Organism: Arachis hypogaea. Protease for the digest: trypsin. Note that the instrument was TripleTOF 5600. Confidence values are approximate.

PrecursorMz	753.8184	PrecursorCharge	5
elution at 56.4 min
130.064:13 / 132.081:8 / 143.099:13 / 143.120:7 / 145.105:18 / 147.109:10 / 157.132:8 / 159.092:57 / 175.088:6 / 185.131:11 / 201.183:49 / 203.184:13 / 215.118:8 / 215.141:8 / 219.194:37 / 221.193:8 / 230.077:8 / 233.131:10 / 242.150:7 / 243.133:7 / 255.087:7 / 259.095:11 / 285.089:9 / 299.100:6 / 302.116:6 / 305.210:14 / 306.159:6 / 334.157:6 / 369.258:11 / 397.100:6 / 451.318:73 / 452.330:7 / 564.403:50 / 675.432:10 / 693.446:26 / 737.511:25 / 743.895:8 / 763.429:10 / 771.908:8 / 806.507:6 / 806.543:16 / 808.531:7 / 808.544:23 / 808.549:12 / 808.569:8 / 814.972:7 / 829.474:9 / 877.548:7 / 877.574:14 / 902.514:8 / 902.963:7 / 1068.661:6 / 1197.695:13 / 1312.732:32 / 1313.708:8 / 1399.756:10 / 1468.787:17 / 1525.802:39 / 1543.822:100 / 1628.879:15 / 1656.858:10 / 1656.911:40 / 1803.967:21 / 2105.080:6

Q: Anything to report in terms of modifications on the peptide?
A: Yes; an iTRAQ 8-plex tag on the N-terminus, an iTRAQ 8-plex tag on K1 and an iTRAQ 8-plex tag on K26.

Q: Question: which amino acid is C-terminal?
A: Lysine, written K.

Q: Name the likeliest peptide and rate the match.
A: [iTRAQ8plex]-K[iTRAQ8plex]APYEDSSGIFWDNDSLAGLLALELK[iTRAQ8plex], high, 99%

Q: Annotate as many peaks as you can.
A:
y1	451.32
y2	564.40
y3	693.45
y5	877.57
b1	737.51
b1++	369.26
b2	808.55
b4	1068.66
b5	1197.70
b6	1312.73
b7	1399.76
b8++	743.90
b9	1543.82
b10	1656.91
b11	1803.97
b13	2105.08
y3-H2O	675.43
b8-H2O	1468.79
b9-H2O	1525.80
internal-LE-CO	215.14
internal-DN	230.08
internal-LAG	242.15
internal-LE	243.13
internal-WD	302.12
internal-FW-CO	306.16
internal-FW	334.16
imm. W	159.09
intact tag	305.21

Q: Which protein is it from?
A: Delta-1-pyrroline-5-carboxylate synthase (Ahy_B04g072623, A0A444ZNE3), residues 201 to 226; it is shared, with other genes numbering 3.

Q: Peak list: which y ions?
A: y1, y2, y3 and y5.

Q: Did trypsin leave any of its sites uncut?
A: The chain stayed uncut after K1, which makes 1.

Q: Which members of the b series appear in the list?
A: b1, b2, b4, b5, b6, b7, b8, b9, b10, b11 and b13.